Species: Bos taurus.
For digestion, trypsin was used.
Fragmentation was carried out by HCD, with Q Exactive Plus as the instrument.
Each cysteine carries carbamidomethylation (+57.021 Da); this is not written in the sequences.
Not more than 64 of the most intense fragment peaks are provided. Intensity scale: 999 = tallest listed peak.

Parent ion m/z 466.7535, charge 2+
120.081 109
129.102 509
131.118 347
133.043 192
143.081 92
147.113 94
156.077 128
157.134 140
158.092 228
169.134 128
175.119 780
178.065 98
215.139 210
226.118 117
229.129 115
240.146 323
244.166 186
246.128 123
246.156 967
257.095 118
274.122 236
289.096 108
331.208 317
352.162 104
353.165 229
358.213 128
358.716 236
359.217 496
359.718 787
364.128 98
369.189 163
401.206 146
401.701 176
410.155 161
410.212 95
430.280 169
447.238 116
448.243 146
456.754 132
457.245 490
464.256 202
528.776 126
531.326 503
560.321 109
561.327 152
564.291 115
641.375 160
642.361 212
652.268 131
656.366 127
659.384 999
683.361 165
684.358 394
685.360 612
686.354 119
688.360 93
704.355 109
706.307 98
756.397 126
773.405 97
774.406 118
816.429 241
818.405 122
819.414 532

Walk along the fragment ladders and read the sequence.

The precursor at m/z 466.7535 with charge 2+ has a neutral mass of 931.492 Da.

y series | from C-terminus | start H2O + H+ (19.018):
y1 175.119: +156.101 = R
y? 331.208: +156.089 = perhaps R, or G + V (order unknown)
y? 430.280: +99.072 = V
y? 531.326: +101.046 = T
y? 659.384: +128.058 = Q
y? 819.414: +160.030 = C(+57.02)
The whole peptide (MH+) lies 113.09 above the last y ion, matching L/I

The steps fix LCQTV{156.089}R, where a mass stands for residues that they leave open. Read L as L or I.

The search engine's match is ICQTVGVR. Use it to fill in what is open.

GV accounts for the 156.089 gap (calc. 156.090).
Peptide mass: 931.491 Da (calculated).

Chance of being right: 99%
Labelled peaks: 175.12 -> y1, 331.21 -> y3, 430.28 -> y4, 531.33 -> y5, 659.38 -> y6, 819.41 -> y7, 410.21 -> y7^2, 274.12 -> b2, 158.09 -> y1-17, 641.38 -> y6-18, 642.36 -> y6-17, 401.21 -> y7-18^2, 401.70 -> y7-17^2, 246.13 -> a2, 133.04 -> imm C(cam)